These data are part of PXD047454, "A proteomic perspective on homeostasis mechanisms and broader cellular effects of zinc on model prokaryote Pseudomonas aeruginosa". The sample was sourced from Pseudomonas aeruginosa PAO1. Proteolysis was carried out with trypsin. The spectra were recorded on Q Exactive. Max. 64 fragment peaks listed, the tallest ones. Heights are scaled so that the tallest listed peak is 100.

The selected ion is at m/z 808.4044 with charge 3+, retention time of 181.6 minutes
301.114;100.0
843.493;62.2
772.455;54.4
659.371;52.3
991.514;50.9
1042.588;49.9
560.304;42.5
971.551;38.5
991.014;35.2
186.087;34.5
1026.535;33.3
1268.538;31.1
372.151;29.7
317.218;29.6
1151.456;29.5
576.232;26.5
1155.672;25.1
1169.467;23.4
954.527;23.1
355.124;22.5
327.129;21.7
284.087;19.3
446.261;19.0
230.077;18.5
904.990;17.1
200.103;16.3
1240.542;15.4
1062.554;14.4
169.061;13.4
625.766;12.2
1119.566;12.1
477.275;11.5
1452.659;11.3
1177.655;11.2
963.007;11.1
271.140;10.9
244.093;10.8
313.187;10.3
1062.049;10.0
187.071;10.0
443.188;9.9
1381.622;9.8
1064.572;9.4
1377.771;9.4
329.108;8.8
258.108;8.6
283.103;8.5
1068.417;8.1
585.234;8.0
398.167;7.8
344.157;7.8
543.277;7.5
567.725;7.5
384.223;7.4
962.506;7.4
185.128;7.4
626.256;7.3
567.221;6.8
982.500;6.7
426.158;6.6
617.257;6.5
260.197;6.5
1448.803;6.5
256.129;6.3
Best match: none found